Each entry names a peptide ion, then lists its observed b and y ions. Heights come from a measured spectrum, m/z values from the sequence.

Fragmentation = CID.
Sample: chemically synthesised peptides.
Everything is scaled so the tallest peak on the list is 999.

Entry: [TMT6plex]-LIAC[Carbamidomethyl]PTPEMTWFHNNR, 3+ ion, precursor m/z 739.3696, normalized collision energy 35
270.6355	30	y4++
289.1619	20	y2
343.2543	50	b1
403.2048	100	y3
437.2094	50	y6++
456.3383	100	b2
487.7332	40	y7++
527.3754	170	b3
540.2637	270	y4
553.2534	100	y8++
617.7747	20	y9++
666.3011	410	y10++
687.4061	999	b4
716.8250	20	y11++
784.4589	10	b5
845.3666	20	y13++
873.4114	240	y6
880.8853	30	y14++
885.5065	659	b6
907.4520	50	b13++
937.4272	50	y15++
964.4734	50	b14++
974.4591	210	y7
1021.4949	70	b15++
1105.4996	90	y8
1111.6019	80	b8
1234.5422	40	y9
1242.6423	30	b9
1331.5950	320	y10
1343.6901	40	b10
1432.6427	10	y11
1529.7694	20	b11

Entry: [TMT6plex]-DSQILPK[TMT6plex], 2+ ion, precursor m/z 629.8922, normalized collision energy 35
345.1971	200	b1
376.2757	140	y1
432.2292	70	b2
473.3285	999	y2
560.2878	280	b3
586.4125	310	y3
673.3718	440	b4
699.4966	110	y4
786.4559	669	b5
827.5552	40	y5
883.5087	20	b6
914.5872	180	y6

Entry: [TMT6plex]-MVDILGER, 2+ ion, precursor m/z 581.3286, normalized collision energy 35
175.1190	90	y1
304.1616	10	y2
361.2107	210	b1
460.2791	120	b2
474.2671	50	y4
575.3060	999	b3
587.3511	989	y5
688.3901	310	b4
702.3781	110	y6
801.4742	500	b5
858.4957	130	b6
987.5382	280	b7

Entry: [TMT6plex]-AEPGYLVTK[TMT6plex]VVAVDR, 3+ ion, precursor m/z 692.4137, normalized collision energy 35
290.1459	10	y2
301.2073	60	b1
389.2143	10	y3
430.2499	240	b2
460.2514	50	y4
508.3267	20	y7++
558.8505	70	y8++
559.3198	70	y5
584.3242	50	b4
608.3848	70	y9++
658.3882	50	y6
664.9268	30	y10++
709.4264	120	b9++
746.4584	20	y11++
747.3875	110	b5
758.9606	190	b10++
774.9692	20	y12++
808.4948	210	b11++
823.4955	699	y13++
844.0134	190	b12++
860.4716	80	b6
888.0168	80	y14++
893.5476	90	b13++
951.0610	999	b14++
959.5400	360	b7
1015.6461	20	y7
1116.6938	60	y8
1215.7622	20	y9
1491.9097	10	y11

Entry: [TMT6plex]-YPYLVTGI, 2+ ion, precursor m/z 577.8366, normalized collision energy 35
189.1234	54	y2
290.1711	428	y3
389.2395	107	y4
393.2336	36	b1
490.2863	107	b2
502.3235	89	y5
653.3496	54	b3
762.4396	36	y7
766.4337	178	b4
865.5021	999	b5
966.5498	161	b6
1023.5712	89	b7

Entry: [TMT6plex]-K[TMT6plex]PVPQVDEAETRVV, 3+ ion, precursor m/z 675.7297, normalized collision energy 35
217.1547	10	y2
294.2177	180	b1++
342.7441	80	b2++
373.2558	20	y3
392.2783	679	b3++
402.2165	10	y7++
440.8047	70	b4++
474.3035	669	y4
504.8340	509	b5++
509.2642	10	y9++
554.3682	400	b6++
573.2935	30	y10++
587.4281	480	b1
603.3461	330	y5
611.8817	719	b7++
621.8199	719	y11++
684.4809	30	b2
711.9215	340	b9++
719.8804	20	y13++
776.4427	999	b10++
783.5493	460	b3
803.4258	440	y7
826.9666	100	b11++
905.0172	20	b12++
918.4527	370	y8
954.5514	20	b13++
1008.6606	40	b5
1017.5211	260	y9
1107.7290	10	b6
1145.5797	40	y10
1222.7560	10	b7
1242.6324	380	y11
1422.8357	10	b9
1438.7537	130	y13

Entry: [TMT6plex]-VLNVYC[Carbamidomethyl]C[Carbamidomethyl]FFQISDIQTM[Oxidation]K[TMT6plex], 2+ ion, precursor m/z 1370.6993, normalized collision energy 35
442.3227	143	b2
556.3656	571	b3
624.3588	143	y3
655.4340	714	b4
752.4174	285	y4
801.9236	928	y11++
818.4974	500	b5
865.5015	428	y5
978.5280	428	b6
980.5284	285	y6
1043.4858	214	y14++
1067.5604	785	y7
1093.0201	143	y15++
1138.5586	428	b7
1150.0416	71	y16++
1180.6445	500	y8
1206.5836	143	y17++
1285.6271	642	b8
1308.7031	428	y9
1432.6954	642	b9
1455.7715	285	y10
1560.7540	785	b10
1602.8398	214	y11
1673.8381	999	b11
1760.8701	143	b12
1762.8706	214	y12
1875.8971	856	b13
1922.9012	285	y13
1988.9812	357	b14

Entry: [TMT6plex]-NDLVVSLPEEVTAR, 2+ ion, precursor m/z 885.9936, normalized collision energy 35
344.2131	120	b1
347.2037	30	y3
446.2722	150	y4
459.2401	999	b2
572.3242	539	b3
575.3148	240	y5
671.3926	809	b4
704.3574	20	y6
770.4610	589	b5
801.4101	709	y7
857.4930	360	b6
914.4942	220	y8
970.5771	360	b7
1001.5262	799	y9
1100.5946	959	y10
1196.6724	140	b9
1199.6631	509	y11
1312.7471	949	y12
1325.7150	130	b10
1424.7834	60	b11
1427.7740	170	y13
1525.8311	20	b12
1596.8682	60	b13